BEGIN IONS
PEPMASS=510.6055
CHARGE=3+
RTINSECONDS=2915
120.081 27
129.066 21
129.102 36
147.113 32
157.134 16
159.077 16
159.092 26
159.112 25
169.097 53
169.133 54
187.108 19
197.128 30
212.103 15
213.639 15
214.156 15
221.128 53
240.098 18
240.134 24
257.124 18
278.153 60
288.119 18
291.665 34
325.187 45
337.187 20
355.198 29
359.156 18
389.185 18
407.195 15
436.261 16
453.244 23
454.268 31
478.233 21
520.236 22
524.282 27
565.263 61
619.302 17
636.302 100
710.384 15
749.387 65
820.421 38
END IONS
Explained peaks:
y1	147.113
y2	278.153
y3	407.195
y4	478.233
y5	565.263
y6	636.302
y7	749.387
y8	820.421
b2	187.108
b4	355.198
b5	454.268
b7	710.384
y1-18	129.102
y3-18	389.185
b2-18	169.097
b3-18	240.134
b4-18	337.187
a2	159.112
SA internal	159.077
PV-28 internal	169.133
PV internal	197.128
QQ internal	257.124
SAE internal	288.119
PVQ internal	325.187
ASAE internal	359.156
PVQQ internal	453.244
PVQQA internal	524.282
Peptide candidates:
1. VSAPVQQALASAEMK [almost certain]
Formula: C65H112N18O22S
Calculated mass: 1528.7919 Da
Share of listed intensity explained: 76%
Order taken from the database: V1-S2, A3-P4

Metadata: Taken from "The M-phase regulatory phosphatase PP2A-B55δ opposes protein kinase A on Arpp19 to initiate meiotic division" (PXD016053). Source organism: Xenopus laevis. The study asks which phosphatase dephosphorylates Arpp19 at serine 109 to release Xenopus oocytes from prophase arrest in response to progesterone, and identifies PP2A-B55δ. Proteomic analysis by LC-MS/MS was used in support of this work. Peptides were produced with trypsin as the protease. Mass spectrometer used: Q Exactive Plus.